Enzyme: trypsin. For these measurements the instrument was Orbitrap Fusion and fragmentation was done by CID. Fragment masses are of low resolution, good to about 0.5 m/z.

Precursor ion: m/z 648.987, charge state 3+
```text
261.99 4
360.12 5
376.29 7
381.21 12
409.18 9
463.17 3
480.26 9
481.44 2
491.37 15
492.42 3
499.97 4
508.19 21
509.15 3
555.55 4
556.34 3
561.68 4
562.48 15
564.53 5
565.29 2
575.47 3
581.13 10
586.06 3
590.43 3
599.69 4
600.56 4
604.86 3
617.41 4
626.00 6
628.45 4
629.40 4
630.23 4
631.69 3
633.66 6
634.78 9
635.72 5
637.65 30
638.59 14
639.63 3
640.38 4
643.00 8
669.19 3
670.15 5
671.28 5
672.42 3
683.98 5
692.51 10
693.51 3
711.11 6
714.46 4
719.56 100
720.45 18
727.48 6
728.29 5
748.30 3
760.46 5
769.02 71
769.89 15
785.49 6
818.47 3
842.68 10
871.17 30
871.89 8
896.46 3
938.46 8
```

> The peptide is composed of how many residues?
Number of residues: 15.

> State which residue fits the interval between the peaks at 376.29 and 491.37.
The interval measures 115.08 and matches aspartate (D), residue mass 115.03.

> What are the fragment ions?
y1 (376.29); a4 (381.21); b4 (409.18); y10^3 or a5 (480.26); y2 (491.37); y2+i (492.42); b5 (508.19); b5+i (509.15); y3 (562.48); y13^3 (581.13); y9^2 (637.65); b6 (671.28); b6+i (672.42); b12^2 (692.51); y10^2 (719.56); y5 (748.30); y11^2 (769.02); b7 (818.47); y12^2 (842.68); y13^2 (871.17)

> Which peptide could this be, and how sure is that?
GFGFVYFQNHDAADK(+229.16)
Estimated confidence: secure

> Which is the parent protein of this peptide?
Heterogeneous nuclear ribonucleoprotein A0 (HNRNPA0, Q13151), residues 140 to 154.